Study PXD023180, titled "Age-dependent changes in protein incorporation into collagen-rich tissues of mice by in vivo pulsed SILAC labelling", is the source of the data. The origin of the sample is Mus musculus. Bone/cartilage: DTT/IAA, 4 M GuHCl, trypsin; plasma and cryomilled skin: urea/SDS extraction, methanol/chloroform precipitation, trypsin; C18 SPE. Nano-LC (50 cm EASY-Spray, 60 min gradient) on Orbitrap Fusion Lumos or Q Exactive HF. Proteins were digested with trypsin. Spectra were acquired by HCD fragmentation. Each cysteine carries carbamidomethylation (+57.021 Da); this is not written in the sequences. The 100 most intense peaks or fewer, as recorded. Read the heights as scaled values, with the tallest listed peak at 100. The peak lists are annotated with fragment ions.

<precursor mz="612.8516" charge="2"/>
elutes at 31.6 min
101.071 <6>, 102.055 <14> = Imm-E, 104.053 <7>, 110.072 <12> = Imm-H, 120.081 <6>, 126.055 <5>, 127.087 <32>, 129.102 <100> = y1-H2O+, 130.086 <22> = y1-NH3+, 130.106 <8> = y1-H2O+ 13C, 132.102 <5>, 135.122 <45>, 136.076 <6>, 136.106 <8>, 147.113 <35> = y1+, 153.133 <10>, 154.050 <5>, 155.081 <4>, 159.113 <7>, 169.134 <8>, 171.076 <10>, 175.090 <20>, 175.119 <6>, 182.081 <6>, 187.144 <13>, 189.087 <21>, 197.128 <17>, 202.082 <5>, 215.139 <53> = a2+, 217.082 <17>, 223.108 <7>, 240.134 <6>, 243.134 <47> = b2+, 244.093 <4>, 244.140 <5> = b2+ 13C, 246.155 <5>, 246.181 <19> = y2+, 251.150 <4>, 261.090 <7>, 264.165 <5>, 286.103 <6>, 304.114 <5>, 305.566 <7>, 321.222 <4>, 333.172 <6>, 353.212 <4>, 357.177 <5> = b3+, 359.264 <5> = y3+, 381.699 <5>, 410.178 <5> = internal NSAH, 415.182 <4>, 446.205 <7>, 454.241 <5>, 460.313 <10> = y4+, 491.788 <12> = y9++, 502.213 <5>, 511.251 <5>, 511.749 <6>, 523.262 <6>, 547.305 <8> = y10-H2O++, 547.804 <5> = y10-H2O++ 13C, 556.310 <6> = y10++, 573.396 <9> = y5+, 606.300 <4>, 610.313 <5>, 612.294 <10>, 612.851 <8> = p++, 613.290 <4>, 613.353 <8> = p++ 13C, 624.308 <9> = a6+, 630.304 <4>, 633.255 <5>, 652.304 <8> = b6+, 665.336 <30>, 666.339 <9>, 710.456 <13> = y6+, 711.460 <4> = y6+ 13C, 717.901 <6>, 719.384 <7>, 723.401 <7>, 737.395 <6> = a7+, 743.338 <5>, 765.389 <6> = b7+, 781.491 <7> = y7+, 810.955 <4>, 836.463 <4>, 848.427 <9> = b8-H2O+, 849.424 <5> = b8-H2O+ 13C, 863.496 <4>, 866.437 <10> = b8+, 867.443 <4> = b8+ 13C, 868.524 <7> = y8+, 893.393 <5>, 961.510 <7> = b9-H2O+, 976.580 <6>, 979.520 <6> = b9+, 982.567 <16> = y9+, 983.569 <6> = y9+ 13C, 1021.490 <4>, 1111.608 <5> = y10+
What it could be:
1. LENSAHLTIVK | 99%
Bonds covered: 10 of 10
Species: Mus musculus
Residues the ladder does not order: none